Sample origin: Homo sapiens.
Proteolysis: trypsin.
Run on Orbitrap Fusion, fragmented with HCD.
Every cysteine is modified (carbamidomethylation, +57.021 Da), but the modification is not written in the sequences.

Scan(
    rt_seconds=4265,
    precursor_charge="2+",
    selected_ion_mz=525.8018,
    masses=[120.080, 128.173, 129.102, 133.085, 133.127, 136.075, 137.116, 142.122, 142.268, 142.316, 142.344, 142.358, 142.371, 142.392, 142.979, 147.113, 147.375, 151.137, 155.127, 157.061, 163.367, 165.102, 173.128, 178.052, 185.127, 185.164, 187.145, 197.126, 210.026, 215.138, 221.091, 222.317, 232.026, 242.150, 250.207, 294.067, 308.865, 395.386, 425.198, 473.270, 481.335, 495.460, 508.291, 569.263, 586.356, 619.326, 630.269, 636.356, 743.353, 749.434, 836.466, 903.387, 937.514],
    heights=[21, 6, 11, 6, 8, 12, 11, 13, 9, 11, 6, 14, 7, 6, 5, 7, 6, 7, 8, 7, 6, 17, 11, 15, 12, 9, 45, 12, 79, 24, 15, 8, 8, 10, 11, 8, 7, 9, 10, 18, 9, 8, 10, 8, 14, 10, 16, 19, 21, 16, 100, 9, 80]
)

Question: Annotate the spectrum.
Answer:
mz,ion
151.137,y1+
250.207,y2+
508.291,y4+
636.356,y5+
749.434,y6+
836.466,y7+
937.514,y8+
215.138,b2+
133.127,y1-H2O+
619.326,y5-NH3+
197.126,b2-H2O+
187.145,a2+

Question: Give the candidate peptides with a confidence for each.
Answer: ITSLQEEVK(+4.03) [confident]

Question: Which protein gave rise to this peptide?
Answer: Rho-associated protein kinase 1 (ROCK1, Q13464), residues 631 to 639.

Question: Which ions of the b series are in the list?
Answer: b2.

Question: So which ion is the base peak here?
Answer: m/z 836.466, ion y7+, the last 7 residues (SLQEEVK), charge 1+.

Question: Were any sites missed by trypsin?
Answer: None present.